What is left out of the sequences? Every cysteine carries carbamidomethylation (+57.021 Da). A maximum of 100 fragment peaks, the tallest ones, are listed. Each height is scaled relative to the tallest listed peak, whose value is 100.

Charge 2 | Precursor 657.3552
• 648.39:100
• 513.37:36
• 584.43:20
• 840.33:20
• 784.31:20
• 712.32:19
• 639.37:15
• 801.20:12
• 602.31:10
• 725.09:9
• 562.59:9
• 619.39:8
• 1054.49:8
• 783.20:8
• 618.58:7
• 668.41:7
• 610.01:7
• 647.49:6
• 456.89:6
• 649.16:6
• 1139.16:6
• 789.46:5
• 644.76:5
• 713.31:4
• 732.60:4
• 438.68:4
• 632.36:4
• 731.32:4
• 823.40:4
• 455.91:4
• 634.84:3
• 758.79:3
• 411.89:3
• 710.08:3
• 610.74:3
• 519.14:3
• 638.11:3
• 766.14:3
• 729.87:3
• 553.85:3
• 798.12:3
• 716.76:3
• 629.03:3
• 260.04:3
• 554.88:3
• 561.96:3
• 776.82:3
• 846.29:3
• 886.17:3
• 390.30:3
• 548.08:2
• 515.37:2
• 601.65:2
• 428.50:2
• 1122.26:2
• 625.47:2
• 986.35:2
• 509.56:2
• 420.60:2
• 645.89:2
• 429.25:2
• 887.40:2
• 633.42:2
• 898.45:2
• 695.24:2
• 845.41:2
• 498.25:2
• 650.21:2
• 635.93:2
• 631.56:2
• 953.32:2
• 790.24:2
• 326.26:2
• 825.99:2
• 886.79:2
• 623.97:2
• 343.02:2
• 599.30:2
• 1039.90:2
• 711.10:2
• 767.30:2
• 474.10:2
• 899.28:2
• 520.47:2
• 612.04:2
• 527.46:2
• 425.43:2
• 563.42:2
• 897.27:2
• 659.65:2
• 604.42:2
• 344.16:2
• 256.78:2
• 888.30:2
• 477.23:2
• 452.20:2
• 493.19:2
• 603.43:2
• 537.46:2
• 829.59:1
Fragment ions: [(513.37, "y4"), (712.32, "y6 +QA"), (840.33, "y7 +Q"), (1054.49, "y9 +TI"), (260.04, "b2 +QM"), (602.31, "b5 +TIQ"), (801.20, "b7 +QA"), (898.45, "b8 +P"), (695.24, "y6-NH3"), (823.40, "y7-NH3"), (783.20, "b7-H2O"), (784.31, "b7-NH3"), (584.43, "y5 or y10-H2O^2"), (648.39, "precursor-H2O^2"), (603.43, "b5 M+1")]
ID: QMTIQQAPQIR
Est. probability: 99%
Modified residues: none
Molecular formula: C55H96N18O17S
Intensity explained: 50%
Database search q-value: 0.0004
Species: Trichococcus patagoniensis
Neutral mass: 1312.696 Da
Order not fixed by the main ion series: Q1-M2, T3-I4, Q6-A7, Q9-R11

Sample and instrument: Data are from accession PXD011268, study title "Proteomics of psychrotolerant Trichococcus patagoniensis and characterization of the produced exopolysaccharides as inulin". Species of origin: Trichococcus patagoniensis. Sample details: strain: DSM 18806T; material: cells; treatment: growth at 0 °C; extract: French press lysate, in-gel tryptic digest; fraction: gel slice b. For digestion, trypsin was used. Precursors were fragmented using CID; instrument: LTQ Orbitrap. Low-resolution MS/MS; allow 0.5 m/z on fragment masses.